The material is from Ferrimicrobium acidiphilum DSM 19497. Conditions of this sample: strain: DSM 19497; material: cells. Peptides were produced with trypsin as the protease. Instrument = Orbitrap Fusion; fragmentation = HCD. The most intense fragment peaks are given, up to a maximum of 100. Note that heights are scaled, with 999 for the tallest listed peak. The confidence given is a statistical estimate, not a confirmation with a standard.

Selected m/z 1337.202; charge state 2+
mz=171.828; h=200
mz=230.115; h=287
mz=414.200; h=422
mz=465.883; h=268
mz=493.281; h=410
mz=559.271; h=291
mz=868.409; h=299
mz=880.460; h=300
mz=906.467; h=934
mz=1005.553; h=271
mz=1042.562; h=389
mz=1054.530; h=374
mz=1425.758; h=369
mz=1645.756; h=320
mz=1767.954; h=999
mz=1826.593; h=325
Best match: LSHQQQLAVSAYVASLAPGGPAIPSPN (0.60)
Neutral mass: 2672.389 Da
Fragment matches:
- y2, 230.12
- y4, 414.20
- internal PGGPAI, 493.28
- b9, 1005.55
- b13, 1425.76
- b17, 1767.95